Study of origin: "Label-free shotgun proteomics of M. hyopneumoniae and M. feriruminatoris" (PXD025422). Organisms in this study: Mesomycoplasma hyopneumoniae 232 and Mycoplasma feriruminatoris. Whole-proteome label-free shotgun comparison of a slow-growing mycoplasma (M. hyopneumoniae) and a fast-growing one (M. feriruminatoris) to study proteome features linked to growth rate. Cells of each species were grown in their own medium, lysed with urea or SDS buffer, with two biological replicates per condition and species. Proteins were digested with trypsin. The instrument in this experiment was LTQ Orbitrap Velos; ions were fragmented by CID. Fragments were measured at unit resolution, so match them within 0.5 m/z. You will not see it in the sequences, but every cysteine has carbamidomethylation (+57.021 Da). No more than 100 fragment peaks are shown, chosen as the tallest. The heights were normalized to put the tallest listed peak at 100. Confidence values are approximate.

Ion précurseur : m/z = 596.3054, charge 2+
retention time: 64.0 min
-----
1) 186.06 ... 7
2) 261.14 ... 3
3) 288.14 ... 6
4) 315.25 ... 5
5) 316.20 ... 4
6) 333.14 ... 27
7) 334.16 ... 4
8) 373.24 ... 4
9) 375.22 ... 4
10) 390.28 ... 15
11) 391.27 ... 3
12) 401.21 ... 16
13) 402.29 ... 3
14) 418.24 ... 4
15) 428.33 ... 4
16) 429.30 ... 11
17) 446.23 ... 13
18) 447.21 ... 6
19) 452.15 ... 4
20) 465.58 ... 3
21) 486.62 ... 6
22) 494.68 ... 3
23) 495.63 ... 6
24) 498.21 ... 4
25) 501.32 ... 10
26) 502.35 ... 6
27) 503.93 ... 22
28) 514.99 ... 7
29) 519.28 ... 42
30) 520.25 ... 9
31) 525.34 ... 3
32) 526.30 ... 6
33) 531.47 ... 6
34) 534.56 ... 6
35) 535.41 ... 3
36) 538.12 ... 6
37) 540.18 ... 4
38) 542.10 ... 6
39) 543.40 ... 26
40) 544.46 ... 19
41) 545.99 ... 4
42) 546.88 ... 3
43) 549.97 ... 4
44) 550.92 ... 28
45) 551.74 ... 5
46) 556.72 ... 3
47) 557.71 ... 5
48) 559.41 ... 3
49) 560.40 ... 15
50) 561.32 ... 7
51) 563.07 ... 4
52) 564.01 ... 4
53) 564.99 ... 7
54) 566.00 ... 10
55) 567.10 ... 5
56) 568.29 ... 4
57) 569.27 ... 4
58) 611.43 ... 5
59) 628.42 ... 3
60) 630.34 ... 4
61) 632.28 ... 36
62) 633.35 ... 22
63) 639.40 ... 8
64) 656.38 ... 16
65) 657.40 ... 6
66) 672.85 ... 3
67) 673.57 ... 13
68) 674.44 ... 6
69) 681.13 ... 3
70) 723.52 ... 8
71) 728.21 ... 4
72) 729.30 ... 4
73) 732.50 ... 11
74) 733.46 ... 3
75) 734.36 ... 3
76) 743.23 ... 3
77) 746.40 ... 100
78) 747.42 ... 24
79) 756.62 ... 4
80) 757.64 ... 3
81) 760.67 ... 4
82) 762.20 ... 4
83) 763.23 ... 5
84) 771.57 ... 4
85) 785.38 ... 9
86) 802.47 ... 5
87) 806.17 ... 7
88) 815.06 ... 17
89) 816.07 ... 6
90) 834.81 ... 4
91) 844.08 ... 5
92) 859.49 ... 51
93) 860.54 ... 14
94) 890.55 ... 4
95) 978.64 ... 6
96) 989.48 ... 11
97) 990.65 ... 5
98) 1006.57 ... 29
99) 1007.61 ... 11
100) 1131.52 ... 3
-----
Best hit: ANFLNIENEK
P(correct): 0.99
Other possibilities: n/a
Theoretical neutral mass: 1190.5932 Da
Precursor error: +2.6 ppm
Share of listed intensity explained: 54%
Cleavages seen: 6 of 9
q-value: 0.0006
From protein: ABC transporter ATP binding protein (mhp023, Q602C7)
Position in protein: 111-120
Protein's organism: Mesomycoplasma hyopneumoniae
Neutral mass: 1190.596 Da
Marked peaks: b2 = 186.06 | b3-H2O = 315.25 | b3 = 333.14 | y3-NH3 = 373.24 | y3 = 390.28 | y3 iso1 = 391.27 | a4 = 418.24 | b4-H2O = 428.33 | b4-NH3 = 429.30 | b4 = 446.23 | y4-H2O = 501.32 | y8 2+ = 503.93 | y4 = 519.28 | y4 iso1 = 520.25 | b5 = 560.40 | b5 iso1 = 561.32 | y5 = 632.28 | b6-NH3 = 656.38 | b6-NH3 iso1 = 657.40 | y6 = 746.40 | y6 iso1 = 747.42 | b7-NH3 = 785.38 | b7 = 802.47 | y7 = 859.49 | y7 iso1 = 860.54 | y8-NH3 = 989.48 | y8-NH3 iso1 = 990.65 | y8 = 1006.57 | y8 iso1 = 1007.61